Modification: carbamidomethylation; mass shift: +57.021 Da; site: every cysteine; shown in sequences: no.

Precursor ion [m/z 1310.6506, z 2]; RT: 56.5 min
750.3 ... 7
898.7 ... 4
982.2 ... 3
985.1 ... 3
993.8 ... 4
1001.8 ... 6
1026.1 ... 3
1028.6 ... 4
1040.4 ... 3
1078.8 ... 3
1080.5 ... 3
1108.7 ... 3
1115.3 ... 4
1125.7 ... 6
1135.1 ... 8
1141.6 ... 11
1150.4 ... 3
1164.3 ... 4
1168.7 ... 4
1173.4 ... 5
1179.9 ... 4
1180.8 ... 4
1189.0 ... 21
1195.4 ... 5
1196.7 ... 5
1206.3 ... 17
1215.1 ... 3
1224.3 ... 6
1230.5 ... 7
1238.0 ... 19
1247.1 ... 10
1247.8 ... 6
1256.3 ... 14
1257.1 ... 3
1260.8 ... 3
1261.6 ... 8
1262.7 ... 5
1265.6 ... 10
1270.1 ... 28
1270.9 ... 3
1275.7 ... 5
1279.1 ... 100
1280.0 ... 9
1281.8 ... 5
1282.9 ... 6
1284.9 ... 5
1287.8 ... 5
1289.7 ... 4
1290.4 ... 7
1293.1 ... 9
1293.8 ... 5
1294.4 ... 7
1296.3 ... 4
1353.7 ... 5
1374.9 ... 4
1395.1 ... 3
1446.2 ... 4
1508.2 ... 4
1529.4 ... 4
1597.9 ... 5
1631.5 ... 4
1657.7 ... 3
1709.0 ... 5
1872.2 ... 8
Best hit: M(+15.99)PCTEDYLSLILNRLCVLHEK
Match probability: 0.90
Next best: none
PTMs: oxidation on M1
Theoretical neutral mass: 2619.2859 Da
Error: +0.3 ppm
Explained intensity: 13%
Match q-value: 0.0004
Stretches of unproven order: M1-P2, T4-D6, Y7-I11, N13-R14, L15-E20
Fragment annotation:
m/z 1189.0: y19 2+
m/z 1238.0: b20 2+
m/z 750.3: b6
m/z 1281.8: y10
m/z 1168.7: y9
m/z 898.7: y7
m/z 1108.7: y18 2+

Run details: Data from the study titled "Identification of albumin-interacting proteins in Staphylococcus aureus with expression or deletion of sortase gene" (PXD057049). In terms of species, the sample is from Staphylococcus aureus. The sample: genotype: wild type; treatment: albumin bait; extract: albumin pull-down. The enzyme used for digestion was trypsin. For these measurements the instrument was LTQ Orbitrap Elite and fragmentation was done by CID. Fragment m/z values are accurate only to about 0.5.